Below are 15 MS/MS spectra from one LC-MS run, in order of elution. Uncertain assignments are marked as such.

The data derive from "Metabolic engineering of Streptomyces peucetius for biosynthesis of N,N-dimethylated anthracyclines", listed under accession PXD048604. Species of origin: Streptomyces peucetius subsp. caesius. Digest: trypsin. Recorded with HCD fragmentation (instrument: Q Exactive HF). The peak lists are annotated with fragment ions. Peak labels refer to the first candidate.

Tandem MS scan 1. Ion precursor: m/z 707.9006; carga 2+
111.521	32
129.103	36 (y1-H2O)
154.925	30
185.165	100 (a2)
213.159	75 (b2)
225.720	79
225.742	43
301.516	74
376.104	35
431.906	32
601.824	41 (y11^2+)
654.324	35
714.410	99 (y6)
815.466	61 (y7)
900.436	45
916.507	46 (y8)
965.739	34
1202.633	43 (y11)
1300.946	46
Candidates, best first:
#1 VLTGQTTPEK(cam)GVK (very low, 30%)
#2 VLTGQTTPE(cam)KGVK (very low, 5%)
#3 anything else (medium, 65%)

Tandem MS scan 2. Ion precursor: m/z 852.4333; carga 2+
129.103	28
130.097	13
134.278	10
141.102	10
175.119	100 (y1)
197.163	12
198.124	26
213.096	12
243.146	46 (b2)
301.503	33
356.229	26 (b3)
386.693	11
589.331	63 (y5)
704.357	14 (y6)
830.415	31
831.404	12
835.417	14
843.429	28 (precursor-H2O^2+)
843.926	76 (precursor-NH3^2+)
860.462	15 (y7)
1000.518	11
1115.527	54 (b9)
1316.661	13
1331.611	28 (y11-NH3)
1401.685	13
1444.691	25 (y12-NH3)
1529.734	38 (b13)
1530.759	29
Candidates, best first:
#1 (cam)-GKITEEERDATLER (very low, 30%)
#2 GK(cam)ITEEERDATLER (very low, 5%)
#3 anything else (medium, 65%)

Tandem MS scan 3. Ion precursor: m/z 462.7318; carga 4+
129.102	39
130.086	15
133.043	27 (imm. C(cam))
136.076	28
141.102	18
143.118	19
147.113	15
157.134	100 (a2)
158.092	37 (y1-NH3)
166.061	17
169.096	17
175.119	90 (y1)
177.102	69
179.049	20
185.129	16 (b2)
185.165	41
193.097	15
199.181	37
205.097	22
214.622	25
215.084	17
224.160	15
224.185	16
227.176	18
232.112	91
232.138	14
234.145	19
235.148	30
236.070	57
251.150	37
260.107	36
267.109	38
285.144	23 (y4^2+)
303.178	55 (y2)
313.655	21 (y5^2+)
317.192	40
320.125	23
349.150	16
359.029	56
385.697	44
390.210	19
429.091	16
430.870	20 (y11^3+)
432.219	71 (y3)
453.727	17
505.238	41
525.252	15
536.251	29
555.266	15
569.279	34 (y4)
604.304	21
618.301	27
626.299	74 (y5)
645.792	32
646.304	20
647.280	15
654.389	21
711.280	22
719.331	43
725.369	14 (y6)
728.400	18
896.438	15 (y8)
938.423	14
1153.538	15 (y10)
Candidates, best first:
#1 ALC(cam)VLHEQGNVGHEQR with an M+1 precursor (high, 99%)
Chemical formula: C76H123N27O25S
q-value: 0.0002

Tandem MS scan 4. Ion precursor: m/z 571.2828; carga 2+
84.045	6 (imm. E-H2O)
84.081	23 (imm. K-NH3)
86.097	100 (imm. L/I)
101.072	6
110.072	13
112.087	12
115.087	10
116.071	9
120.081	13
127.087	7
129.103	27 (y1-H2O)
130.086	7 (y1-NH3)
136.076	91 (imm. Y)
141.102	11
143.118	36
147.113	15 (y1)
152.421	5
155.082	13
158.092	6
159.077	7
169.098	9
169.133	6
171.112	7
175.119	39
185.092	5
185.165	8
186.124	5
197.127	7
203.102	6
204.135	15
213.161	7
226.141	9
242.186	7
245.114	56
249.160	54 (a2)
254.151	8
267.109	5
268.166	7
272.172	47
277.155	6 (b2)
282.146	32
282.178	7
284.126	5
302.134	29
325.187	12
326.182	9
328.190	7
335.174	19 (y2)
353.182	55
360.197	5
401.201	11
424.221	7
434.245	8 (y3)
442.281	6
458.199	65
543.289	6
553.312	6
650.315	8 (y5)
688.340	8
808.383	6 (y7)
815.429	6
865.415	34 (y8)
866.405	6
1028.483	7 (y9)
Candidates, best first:
#1 IYGGTSEVM(cam)K (medium, 75%)
#2 anything else (very low, 25%)

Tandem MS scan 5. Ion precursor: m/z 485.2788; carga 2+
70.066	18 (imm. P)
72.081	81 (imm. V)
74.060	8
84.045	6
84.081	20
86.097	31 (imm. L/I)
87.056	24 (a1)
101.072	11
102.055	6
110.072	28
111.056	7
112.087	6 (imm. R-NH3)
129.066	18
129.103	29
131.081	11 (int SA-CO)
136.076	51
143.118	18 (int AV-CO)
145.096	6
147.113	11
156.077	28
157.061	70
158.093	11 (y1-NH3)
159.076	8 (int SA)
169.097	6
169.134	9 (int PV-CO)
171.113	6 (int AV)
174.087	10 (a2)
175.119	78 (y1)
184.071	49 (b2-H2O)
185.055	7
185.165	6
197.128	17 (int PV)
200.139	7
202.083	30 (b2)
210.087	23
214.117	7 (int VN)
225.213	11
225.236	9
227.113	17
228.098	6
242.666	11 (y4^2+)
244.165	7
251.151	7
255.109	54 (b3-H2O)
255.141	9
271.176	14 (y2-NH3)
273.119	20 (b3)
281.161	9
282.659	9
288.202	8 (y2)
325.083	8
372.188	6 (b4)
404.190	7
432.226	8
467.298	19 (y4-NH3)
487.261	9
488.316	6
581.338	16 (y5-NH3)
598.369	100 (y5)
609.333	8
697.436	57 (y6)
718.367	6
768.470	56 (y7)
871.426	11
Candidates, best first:
#1 (cam)-GSAVNPVLR (medium, 75%)
#2 anything else (very low, 25%)

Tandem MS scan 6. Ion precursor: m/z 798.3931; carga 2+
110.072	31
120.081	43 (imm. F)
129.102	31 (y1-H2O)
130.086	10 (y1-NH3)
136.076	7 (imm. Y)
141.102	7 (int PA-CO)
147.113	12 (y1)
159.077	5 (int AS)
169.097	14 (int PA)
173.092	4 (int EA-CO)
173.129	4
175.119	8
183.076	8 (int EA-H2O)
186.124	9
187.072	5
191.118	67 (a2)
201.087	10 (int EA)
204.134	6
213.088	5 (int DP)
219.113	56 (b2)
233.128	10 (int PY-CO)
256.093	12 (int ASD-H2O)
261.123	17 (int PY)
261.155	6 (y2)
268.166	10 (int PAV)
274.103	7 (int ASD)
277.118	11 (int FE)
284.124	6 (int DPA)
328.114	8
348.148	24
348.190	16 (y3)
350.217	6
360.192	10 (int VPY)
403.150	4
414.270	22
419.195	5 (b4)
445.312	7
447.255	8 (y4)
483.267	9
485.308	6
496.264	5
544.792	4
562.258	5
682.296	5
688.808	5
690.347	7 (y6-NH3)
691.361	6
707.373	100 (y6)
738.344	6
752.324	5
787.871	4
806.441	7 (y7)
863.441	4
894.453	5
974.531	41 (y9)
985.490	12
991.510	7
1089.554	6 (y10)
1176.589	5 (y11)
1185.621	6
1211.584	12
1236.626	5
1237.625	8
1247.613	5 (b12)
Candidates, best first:
#1 AFEASDPAVPYVSNK with an M+1 precursor (high, 99%)
Chemical formula: C72H107N17O24
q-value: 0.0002

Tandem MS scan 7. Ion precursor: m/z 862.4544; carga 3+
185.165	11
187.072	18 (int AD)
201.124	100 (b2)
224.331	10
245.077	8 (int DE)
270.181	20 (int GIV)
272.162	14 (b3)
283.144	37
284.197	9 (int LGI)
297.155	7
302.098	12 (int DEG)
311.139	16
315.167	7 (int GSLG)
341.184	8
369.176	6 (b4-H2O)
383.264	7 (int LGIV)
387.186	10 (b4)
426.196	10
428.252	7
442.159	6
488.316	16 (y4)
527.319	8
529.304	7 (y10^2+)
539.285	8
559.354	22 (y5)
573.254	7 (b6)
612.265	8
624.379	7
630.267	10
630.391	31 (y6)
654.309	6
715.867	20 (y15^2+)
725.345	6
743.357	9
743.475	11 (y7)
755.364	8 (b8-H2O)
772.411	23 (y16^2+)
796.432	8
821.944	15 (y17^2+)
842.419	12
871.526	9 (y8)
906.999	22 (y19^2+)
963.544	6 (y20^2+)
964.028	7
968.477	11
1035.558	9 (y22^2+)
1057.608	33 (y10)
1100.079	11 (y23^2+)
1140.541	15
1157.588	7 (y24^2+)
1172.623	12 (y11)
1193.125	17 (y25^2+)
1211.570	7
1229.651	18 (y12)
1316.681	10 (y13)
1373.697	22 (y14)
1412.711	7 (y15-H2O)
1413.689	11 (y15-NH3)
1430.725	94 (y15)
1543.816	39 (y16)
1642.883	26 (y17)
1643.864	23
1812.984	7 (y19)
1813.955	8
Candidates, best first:
#1 TVADEGSLGIVIGGSGN(deam)GEQIAANKVK (high, 99%)
Chemical formula: C109H185N31O41
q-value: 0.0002

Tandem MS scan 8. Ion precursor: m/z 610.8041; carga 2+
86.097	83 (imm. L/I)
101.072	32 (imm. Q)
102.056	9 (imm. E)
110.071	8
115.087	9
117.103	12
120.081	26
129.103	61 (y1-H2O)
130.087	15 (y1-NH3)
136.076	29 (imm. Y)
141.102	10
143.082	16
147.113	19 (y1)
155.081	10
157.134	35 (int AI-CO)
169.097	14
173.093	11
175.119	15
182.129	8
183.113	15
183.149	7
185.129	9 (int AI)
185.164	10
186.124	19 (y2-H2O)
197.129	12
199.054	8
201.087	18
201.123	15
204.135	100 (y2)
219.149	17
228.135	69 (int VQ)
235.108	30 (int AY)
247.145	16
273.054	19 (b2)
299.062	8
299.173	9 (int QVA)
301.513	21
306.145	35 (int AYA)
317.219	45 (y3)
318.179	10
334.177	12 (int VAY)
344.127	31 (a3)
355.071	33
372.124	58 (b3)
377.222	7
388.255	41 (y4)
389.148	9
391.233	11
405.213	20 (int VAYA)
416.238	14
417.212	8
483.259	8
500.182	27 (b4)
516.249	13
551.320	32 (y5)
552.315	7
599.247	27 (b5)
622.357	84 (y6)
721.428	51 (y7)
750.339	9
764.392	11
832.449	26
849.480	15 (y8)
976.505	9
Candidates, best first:
#1 C(pyrocam)EVQVAYAIGK (medium, 75%)
#2 anything else (very low, 25%)

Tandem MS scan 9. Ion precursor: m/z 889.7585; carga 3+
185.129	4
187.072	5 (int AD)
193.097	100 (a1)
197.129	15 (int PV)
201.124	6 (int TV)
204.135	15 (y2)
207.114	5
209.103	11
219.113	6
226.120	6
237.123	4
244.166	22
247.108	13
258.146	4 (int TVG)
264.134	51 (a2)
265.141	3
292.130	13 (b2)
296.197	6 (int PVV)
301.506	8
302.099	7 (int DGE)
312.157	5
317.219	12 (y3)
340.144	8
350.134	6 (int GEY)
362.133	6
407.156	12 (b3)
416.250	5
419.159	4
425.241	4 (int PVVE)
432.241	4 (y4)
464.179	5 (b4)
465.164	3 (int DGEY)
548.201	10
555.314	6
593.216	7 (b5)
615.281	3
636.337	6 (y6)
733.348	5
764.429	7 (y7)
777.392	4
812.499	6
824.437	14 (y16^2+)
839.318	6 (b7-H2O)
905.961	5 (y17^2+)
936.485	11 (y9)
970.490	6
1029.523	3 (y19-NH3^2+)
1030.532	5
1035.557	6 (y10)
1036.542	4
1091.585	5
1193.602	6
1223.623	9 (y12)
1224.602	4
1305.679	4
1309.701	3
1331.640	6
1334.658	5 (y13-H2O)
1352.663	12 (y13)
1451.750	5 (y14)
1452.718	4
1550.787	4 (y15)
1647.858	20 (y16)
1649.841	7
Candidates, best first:
#1 (cam)-YADGEYTYPVVESTVGDKGFDIGK (medium, 70%)
#2 anything else (very low, 30%)

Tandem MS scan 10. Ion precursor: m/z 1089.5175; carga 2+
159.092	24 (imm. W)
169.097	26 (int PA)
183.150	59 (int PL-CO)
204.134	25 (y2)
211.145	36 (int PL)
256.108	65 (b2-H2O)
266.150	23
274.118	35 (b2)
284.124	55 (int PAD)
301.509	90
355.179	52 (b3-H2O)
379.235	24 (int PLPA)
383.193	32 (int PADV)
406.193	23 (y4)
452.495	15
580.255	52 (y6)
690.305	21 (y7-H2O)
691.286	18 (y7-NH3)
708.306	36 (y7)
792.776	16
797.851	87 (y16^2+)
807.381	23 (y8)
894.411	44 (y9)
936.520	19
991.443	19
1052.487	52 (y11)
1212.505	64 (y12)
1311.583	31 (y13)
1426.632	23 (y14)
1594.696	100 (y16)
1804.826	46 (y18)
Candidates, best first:
#1 WSVPLPADVC(cam)SASVQSSSDGK with an M+1 precursor (high, 99%)
Chemical formula: C92H145N25O34S
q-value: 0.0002

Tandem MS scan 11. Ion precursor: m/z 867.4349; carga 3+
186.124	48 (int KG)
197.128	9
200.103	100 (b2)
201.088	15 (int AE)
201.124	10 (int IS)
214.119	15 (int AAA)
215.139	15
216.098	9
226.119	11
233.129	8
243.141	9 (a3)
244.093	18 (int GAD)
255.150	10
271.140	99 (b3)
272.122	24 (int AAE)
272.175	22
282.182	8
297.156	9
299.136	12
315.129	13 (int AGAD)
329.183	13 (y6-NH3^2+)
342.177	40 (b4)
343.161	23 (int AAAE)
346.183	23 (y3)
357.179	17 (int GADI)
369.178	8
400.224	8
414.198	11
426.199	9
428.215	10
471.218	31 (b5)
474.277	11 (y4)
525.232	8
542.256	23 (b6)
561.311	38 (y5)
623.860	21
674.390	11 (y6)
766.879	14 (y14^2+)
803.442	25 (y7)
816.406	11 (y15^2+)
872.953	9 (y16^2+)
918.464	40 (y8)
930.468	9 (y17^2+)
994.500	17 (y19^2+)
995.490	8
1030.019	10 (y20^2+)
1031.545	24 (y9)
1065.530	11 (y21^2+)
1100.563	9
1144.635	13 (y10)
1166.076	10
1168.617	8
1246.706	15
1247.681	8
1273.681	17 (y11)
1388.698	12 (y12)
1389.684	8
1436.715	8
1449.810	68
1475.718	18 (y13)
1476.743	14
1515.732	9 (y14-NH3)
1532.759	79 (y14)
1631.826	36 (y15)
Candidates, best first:
#1 (cam)-AAAAEAAGADIVGSDELIDEISKGNR (medium, 75%)
#2 anything else (very low, 25%)

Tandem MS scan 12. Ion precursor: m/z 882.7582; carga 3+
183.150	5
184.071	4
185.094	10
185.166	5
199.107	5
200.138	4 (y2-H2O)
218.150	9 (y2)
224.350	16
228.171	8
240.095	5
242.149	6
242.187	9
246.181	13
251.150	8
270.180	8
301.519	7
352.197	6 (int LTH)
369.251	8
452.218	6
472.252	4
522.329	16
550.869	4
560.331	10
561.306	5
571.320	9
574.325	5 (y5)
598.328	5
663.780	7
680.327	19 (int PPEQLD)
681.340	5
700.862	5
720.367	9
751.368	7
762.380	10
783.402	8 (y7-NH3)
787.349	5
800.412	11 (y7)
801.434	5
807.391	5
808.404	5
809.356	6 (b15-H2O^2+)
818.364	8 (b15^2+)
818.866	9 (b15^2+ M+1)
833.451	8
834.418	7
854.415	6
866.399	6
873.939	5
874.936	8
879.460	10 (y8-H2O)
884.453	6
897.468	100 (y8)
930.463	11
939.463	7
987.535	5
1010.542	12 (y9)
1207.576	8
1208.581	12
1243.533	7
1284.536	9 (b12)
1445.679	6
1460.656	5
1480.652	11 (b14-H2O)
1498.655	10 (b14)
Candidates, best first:
#1 GC(cam)GPEGDHVFLDLTHLPPEQLDAK with an M+1 precursor (fairly high, 90%)
Chemical formula: C116H177N31O38S
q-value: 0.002

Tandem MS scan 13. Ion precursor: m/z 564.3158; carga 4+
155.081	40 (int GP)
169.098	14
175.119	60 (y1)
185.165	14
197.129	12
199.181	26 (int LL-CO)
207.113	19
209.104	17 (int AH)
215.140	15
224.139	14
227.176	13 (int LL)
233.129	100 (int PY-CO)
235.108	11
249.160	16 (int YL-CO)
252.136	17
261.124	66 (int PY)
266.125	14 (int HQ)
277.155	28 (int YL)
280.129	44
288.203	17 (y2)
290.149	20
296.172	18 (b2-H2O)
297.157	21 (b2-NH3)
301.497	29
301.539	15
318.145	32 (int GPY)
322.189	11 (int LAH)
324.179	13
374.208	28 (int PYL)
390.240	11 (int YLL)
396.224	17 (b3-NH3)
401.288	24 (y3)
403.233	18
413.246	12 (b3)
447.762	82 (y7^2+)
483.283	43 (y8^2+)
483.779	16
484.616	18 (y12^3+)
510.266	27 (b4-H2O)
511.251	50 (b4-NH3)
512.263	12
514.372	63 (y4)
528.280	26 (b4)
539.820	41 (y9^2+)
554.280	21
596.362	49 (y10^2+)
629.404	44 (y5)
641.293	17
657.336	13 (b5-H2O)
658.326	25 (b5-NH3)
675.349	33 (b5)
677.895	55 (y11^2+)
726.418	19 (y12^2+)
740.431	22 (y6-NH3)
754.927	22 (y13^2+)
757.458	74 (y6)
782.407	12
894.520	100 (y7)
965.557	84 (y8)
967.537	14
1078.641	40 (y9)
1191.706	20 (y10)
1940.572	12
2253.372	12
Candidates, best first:
#1 (cam)-QKVDFAGPYLLAHQDLLIR (low, 40%)
#2 QK(cam)VDFAGPYLLAHQDLLIR (very low, 35%)
#3 anything else (very low, 25%)

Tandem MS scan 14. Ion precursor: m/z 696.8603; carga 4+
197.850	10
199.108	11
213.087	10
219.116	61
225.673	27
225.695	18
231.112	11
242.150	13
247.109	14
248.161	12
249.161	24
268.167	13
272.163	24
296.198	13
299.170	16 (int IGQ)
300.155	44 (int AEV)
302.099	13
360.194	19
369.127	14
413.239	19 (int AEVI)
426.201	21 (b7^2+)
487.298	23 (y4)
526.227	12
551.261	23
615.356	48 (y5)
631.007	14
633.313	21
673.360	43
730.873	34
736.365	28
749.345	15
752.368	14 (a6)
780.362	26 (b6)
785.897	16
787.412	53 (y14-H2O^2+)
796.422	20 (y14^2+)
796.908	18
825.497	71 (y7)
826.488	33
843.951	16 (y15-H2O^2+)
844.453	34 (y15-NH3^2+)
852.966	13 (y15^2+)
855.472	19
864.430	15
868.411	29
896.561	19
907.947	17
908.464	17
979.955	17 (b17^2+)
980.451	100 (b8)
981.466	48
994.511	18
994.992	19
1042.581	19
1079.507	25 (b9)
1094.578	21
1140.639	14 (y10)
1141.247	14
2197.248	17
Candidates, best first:
#1 YRPESFAEVIGQEHVTDPLQQALR with an M+1 precursor (fairly high, 90%)
Chemical formula: C123H191N35O39
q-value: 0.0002

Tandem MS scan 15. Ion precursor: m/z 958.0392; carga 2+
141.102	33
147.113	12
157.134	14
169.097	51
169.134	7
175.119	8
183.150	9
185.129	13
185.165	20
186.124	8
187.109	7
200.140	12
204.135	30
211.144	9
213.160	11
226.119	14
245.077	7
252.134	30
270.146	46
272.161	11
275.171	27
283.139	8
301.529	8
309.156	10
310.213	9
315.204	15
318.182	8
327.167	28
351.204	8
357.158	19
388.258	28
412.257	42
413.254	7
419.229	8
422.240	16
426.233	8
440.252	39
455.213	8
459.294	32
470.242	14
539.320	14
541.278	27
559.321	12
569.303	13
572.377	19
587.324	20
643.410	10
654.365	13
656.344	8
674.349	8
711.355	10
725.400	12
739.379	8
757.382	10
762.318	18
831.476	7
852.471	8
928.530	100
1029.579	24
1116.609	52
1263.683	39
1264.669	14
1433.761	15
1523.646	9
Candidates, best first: none found